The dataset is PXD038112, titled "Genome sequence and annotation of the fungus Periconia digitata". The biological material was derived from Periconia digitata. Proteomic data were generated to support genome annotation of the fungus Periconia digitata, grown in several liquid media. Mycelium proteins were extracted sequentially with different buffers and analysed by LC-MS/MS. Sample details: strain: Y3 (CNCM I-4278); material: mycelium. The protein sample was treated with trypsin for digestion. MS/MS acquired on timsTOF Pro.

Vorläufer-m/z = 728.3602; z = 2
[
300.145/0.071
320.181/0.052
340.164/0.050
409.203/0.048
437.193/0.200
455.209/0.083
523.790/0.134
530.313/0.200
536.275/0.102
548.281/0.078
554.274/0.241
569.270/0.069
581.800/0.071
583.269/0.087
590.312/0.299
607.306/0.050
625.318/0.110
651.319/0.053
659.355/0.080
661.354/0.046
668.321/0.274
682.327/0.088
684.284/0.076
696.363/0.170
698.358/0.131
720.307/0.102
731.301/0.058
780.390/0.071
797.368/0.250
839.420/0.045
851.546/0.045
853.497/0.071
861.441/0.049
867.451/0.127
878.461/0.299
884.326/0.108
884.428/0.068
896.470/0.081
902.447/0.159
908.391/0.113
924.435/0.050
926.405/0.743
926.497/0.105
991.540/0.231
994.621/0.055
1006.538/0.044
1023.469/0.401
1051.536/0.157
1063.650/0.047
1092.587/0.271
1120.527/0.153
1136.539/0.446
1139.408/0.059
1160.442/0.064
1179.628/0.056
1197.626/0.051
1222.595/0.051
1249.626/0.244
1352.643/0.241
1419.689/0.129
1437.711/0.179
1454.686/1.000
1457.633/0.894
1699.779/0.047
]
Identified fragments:
- y3, 320.181
- b4-H2O, 437.193
- b4, 455.209
- y5, 530.313
- b5-H2O, 536.275
- b5, 554.274
- y6, 659.355
- internal PVVDQE, 668.321
- b7, 797.368
- y8-H2O, 884.428
- y8, 902.447
- b8-H2O, 908.391
- b8, 926.405
- b9, 1023.469
- b10, 1136.539
- y11-H2O, 1179.628
- y11, 1197.626
- b11, 1249.626
Best match: EEPVVDQEPLLTS
Confidence: 99%
Modifications: none | Theoretical neutral mass: 1454.7141 Da | Precursor mass error: -5.6 ppm | Share of listed intensity explained: 37% | Bonds covered: 8 of 12 | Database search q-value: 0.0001 | Taxon: Periconia digitata | Termini: one end was not made by the enzyme